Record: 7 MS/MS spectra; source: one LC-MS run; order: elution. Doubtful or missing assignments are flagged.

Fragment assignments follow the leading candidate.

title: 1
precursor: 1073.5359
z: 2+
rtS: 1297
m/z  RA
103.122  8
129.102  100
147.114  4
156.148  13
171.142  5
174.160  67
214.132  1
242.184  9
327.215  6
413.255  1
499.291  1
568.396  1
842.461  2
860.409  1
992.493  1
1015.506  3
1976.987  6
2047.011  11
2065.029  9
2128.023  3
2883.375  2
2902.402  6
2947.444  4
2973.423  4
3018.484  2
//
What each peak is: no ion series assigned
Interpretation: unidentified
Precursor neutral mass: 2145.057 Da

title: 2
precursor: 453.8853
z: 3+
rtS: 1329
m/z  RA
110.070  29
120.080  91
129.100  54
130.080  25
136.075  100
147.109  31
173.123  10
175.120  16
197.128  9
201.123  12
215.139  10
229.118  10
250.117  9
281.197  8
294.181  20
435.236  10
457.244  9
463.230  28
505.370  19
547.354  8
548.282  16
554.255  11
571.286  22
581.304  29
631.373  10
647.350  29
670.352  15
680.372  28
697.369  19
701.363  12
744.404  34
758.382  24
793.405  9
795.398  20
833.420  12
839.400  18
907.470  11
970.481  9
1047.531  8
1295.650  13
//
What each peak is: 110.070 [immonium H], 120.080 [immonium F], 136.075 [immonium Y], 197.128 [b2-CH4SO], 294.181 [y2], 457.244 [y3], 463.230 [b4-CH4SO], 554.255 [y4-NH3], 571.286 [y4], 670.352 [y5], 833.420 [y6], 839.400 [b7-CH4SO], 970.481 [y7]
Interpretation: M[+15.9949]LEHYVNYFK (confidence 0.99)
Precursor neutral mass: 1358.634 Da

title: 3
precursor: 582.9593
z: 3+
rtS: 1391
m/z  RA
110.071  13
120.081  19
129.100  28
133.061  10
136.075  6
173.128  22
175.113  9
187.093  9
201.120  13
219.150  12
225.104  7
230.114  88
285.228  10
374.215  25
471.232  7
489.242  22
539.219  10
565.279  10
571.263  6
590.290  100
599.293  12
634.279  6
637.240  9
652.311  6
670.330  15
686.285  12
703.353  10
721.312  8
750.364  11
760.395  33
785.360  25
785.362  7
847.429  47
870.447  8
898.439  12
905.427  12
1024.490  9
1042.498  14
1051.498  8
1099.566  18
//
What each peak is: no ion series assigned
Interpretation: unassigned
Precursor neutral mass: 1745.856 Da

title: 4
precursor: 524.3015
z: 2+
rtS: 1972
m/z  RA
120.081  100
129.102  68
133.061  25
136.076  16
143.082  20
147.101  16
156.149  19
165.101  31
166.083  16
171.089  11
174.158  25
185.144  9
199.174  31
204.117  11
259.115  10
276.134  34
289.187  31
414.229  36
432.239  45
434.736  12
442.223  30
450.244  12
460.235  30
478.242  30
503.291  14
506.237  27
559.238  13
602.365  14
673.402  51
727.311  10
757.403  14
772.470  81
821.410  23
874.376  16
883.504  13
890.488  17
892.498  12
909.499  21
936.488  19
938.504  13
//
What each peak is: 120.081 [immonium F], 276.134 [b2], 503.291 [y4], 602.365 [y5], 673.402 [y6], 772.470 [y7], 883.504 [y8-NH3]
Interpretation: FQVAVLNTR (confidence 0.85)
Precursor neutral mass: 1046.588 Da

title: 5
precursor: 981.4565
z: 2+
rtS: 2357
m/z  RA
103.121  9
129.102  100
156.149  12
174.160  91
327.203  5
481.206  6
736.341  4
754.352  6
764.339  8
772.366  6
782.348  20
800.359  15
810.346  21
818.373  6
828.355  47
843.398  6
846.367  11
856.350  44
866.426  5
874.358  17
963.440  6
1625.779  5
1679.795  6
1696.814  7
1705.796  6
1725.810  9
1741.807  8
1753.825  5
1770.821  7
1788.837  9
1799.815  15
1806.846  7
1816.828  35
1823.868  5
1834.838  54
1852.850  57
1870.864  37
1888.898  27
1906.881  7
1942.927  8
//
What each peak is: no ion series assigned
Interpretation: no reliable match
Precursor neutral mass: 1960.898 Da

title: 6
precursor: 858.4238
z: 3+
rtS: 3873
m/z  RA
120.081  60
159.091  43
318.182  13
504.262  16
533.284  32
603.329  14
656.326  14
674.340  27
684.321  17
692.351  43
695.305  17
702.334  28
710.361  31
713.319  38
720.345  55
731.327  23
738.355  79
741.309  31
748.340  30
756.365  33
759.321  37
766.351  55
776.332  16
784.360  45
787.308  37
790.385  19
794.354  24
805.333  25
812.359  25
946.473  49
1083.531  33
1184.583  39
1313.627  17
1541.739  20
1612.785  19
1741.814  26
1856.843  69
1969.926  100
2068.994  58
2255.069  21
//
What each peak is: no ion series assigned
Interpretation: unassigned
Precursor neutral mass: 2572.250 Da
Some peaks fit a peptide that may have been co-isolated: LGFWVIDEADLETHGVQEPFNR (3+), giving 318.182 [b3], 504.262 [b4], 533.284 [y4], 603.329 [b5], 790.385 [y6], 946.473 [y8], 1083.531 [y9], 1184.583 [y10], 1313.627 [y11], 1541.739 [y13], 1741.814 [y15], 1856.843 [y16], 1969.926 [y17], 2068.994 [y18], 2255.069 [y19]

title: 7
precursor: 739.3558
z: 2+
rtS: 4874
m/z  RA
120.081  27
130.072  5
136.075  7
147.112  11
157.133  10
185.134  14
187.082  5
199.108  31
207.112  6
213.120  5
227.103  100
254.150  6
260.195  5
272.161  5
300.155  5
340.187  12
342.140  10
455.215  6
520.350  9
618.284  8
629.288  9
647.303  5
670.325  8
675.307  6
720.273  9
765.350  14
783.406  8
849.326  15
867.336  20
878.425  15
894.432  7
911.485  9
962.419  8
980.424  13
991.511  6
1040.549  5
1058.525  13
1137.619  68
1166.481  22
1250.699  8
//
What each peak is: no ion series assigned
Interpretation: none found
Precursor neutral mass: 1476.697 Da

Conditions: The peptides come from proteins digested with trypsin.